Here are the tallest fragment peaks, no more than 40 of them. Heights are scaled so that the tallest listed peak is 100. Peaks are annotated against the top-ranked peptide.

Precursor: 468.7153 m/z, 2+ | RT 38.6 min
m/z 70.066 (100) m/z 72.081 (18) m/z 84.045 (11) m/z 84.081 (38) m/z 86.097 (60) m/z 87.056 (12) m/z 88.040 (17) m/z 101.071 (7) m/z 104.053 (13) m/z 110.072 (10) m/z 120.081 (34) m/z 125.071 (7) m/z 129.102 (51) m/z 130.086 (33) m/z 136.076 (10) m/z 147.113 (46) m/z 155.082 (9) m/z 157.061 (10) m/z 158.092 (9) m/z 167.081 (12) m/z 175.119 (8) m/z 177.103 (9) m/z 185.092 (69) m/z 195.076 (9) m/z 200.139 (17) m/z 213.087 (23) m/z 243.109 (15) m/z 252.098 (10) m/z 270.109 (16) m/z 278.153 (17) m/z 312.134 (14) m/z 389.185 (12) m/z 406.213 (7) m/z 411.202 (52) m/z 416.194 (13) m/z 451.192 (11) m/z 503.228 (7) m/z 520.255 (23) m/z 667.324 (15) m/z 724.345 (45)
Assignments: 147.11 is y1 +K; 278.15 is y2 +M; 406.21 is y3 +Q; 520.26 is y4 +N; 667.32 is y5 +F; 724.35 is y6 +G; 411.20 is y7^2 +P; 213.09 is b2 +DP; 270.11 is b3 +G; 129.10 is y1-18; 130.09 is y1-17; 389.19 is y3-17; 503.23 is y4-17; 195.08 is b2-18; 252.10 is b3-18; 88.04 is a1; 185.09 is a2; 155.08 is internal-PG; 243.11 is internal-NQ; 416.19 is internal-PGFN; 70.07 is P immonium; 84.05 is Q-17 immonium; 84.08 is K-17 immonium; 87.06 is N immonium; 101.07 is Q immonium; 104.05 is M immonium; 120.08 is F immonium
Likeliest peptide: DPGFNQMK
Certainty: very high
Modified residues: none | Molecular formula: C40H61N11O13S | Monoisotopic mass: 935.4171 Da | Mass error: -1.1 ppm | Intensity explained: 78% | Bonds covered: 7 of 7 | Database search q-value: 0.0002 | Organism: Segatella baroniae | Observed mass: 935.416 Da | Order taken from the database: none

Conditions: The sample analysed here came from Segatella baroniae B14. Conditions of this sample: strain: B14; material: cells; medium: M2-B. Peptides were produced with trypsin as the protease. Fragmentation was carried out by HCD, with Q Exactive HF as the instrument.